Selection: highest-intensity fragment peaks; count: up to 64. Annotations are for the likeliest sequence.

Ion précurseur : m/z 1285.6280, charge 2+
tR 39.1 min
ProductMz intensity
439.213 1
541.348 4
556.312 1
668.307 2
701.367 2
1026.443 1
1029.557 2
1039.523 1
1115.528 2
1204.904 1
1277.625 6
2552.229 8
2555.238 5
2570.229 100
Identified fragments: y5 at 541.35, y6 +C(cam) at 701.37, y10 at 1029.56, b6-NH3 at 668.31, b9-NH3 at 1026.44, prec at 2570.23
Ranked matches:
* QPVMQTPC(cam)TGPGWTAGSLC(cam)PVVAR 0.60
Precursor neutral mass: 2569.241 Da

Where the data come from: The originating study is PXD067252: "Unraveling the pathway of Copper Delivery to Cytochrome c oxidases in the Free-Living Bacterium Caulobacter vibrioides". The sample derives from Caulobacter vibrioides NA1000. Recorded for this sample: strain: NA1000; material: whole cells. The sample was digested using trypsin. The instrument was timsTOF Pro.